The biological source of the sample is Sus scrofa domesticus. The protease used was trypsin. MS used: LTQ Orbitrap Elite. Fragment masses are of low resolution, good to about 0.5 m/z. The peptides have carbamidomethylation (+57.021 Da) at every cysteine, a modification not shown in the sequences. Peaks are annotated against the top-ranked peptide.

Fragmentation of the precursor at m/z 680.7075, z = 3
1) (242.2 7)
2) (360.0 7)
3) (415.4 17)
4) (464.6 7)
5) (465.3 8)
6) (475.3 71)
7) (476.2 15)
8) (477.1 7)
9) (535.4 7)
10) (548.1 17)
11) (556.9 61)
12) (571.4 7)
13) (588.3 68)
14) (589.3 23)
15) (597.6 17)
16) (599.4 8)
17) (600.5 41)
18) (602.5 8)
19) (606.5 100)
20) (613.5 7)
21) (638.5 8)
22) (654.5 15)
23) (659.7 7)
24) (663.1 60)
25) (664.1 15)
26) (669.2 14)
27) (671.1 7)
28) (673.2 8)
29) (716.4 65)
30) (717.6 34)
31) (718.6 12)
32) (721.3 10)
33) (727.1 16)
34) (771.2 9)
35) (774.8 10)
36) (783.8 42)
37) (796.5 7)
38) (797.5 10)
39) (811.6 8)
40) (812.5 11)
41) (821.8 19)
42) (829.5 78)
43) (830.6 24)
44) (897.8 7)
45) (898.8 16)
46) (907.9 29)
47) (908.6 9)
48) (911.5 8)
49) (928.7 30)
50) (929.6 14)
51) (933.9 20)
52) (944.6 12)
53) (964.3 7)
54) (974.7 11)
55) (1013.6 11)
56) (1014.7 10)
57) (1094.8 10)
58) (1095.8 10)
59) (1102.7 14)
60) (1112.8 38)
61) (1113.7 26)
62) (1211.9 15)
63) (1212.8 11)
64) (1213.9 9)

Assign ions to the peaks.
475.3 = y4, 588.3 = y5, 716.4 = y6, 829.5 = y7, 928.7 = y8, 721.3 = y13^2, 771.2 = y14^2, 821.8 = y15^2, 907.9 = y17^2, 964.3 = y18^2, 599.4 = b6, 1013.6 = b10, 556.9 = b11^2, 606.5 = b12^2, 663.1 = b13^2, 727.1 = b14^2, 783.8 = b15^2, 933.9 = b18^2, 911.5 = y8-NH3, 548.1 = b11-H2O^2, 597.6 = b12-H2O^2, 812.5 = y7-NH3 or y15-H2O^2, 476.2 = y4 13C, 589.3 = y5 13C, 717.6 = y6 13C, 830.6 = y7 13C, 929.6 = y8 13C

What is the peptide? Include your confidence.
- ILTATVDNANVVLQIDNAR [very high]

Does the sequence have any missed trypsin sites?
No, none.